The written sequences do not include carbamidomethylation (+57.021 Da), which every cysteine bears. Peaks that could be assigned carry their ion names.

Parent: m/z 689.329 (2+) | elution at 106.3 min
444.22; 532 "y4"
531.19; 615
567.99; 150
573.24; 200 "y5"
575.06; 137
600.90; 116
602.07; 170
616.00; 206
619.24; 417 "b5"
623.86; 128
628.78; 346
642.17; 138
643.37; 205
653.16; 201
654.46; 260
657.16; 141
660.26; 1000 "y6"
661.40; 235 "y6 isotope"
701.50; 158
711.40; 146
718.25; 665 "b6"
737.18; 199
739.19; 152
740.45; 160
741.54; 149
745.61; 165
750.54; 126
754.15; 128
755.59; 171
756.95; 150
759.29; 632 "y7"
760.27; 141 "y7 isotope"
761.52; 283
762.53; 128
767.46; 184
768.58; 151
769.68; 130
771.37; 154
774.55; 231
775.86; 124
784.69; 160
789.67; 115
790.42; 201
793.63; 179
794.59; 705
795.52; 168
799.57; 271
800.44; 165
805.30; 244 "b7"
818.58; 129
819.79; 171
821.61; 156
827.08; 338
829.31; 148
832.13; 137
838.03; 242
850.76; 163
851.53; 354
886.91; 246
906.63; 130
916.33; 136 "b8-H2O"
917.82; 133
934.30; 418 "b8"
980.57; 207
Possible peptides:
* DELNFVSEPTNL 90%
Elemental formula: C60H92N14O23 | Monoisotopic mass: 1376.6460 Da | Protein match: PX domain-containing protein C1450.12 (SPCC1450.12, Q9Y7N9) | Residues whose order the peaks leave open: D1-F5, P9-L12

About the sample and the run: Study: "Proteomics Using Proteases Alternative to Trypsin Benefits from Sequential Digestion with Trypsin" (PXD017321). This one is from Schizosaccharomyces pombe OY26. Conditions of this sample: strain: oy26; material: whole cell lysate; extract: in-gel digest with AspN. The sample was digested using Asp-N. MS instrument: LTQ Orbitrap Elite | fragmentation: CID. Fragment masses are of low resolution, good to about 0.5 m/z.